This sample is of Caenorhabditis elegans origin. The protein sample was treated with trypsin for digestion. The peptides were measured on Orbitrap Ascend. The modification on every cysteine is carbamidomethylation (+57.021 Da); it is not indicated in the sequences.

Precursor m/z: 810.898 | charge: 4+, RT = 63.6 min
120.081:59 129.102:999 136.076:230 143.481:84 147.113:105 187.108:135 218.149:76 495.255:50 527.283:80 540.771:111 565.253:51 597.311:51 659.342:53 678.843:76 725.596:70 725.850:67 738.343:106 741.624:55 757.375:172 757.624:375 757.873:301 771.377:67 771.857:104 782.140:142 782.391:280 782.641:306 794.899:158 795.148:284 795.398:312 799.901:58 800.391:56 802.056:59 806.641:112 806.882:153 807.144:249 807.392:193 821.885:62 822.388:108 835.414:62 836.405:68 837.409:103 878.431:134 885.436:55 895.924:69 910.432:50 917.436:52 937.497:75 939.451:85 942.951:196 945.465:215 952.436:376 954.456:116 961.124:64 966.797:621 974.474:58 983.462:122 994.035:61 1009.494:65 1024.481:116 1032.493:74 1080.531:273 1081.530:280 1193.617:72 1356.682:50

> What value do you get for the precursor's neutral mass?
3239.563 Da; that is (m/z − 1.00728) times 4.

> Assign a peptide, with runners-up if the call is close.
DVKPM[+15.9949]SQQFRDFFIEYLKDVNENYAK
P(correct): 0.99

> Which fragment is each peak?
- y(1) +K, 147.113
- y(2) +A, 218.149
- y(4) +NY, 495.255
- y(6) +NE, 738.343
- y(7) +V, 837.409
- y(8) +D, 952.436
- y(9) +K, 1080.531
- y(9)++, 540.771
- y(10) +L, 1193.617
- y(10)++, 597.311
- y(11) +Y, 1356.682
- y(11)++, 678.843
- y(13)++ +IE, 799.901
- y(21)+++, 885.436
- y(23)+++ +PM[+15.9949], 966.797
- y(24)+++ +K, 1009.494
- y(24)++++, 757.375
- y(25)++++ +V, 782.140
- b(13)++, 821.885
- b(14)++ +I, 878.431
- b(15)++ +E, 942.951
- b(16)++ +Y, 1024.481
- b(19)+++ +LKD, 802.056
- y(1)-H2O, 129.102
- a(2), 187.108
- prec-CH4SO++++, 794.899
- prec-NH3++++, 806.641
- imm F, 120.081
- imm Y, 136.076
- y(24)++++ isotope, 757.624
- y(24)++++ 2nd isotope, 757.873
- y(25)++++ isotope, 782.391
- y(25)++++ 2nd isotope, 782.641
- prec-CH4SO++++ isotope, 795.148
- prec-CH4SO++++ 2nd isotope, 795.398
- b(13)++ isotope, 822.388
- y(9) isotope, 1081.530